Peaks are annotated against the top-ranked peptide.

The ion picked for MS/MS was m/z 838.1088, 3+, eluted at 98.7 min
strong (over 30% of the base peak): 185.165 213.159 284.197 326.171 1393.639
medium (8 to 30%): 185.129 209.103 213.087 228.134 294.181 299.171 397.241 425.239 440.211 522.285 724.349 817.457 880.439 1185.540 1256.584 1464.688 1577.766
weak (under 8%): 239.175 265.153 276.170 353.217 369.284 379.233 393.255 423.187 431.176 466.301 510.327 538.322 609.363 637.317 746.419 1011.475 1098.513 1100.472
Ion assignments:
294.181,y_2+
637.317,y_5+
724.349,y_6+
880.439,y_8+
1011.475,y_9+
1098.513,y_10+
1185.540,y_11+
1256.584,y_12+
1393.639,y_13+
1464.688,y_14+
1577.766,y_15+
213.159,b_2+
284.197,b_3+
276.170,y_2-H2O+
185.165,a_2+
185.129,IA internal
209.103,AH internal
213.087,PD internal
228.134,LN internal
299.171,ALN internal
326.171,PDL internal
425.239,PDLV internal
431.176,VSDE internal
440.211,LNPD internal
538.322,PDLVL internal
609.363,PDLVLA internal
Plausible peptides:
1. VIALNPDLVLAHASSMGVSDEVFK [99%]
Formula: C112H182N28O35S
Precursor error: +0.1 ppm
Bond coverage: 13 of 23
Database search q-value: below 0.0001
Precursor neutral mass: 2511.305 Da

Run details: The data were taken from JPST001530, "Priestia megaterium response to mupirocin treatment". The biological source of the sample is Priestia megaterium NBRC 15308 = ATCC 14581. Sample details: strain: NBRC 15308 (ATCC 14581). Digestion was done with trypsin. The mass spectrometer used for acquisition was Q Exactive.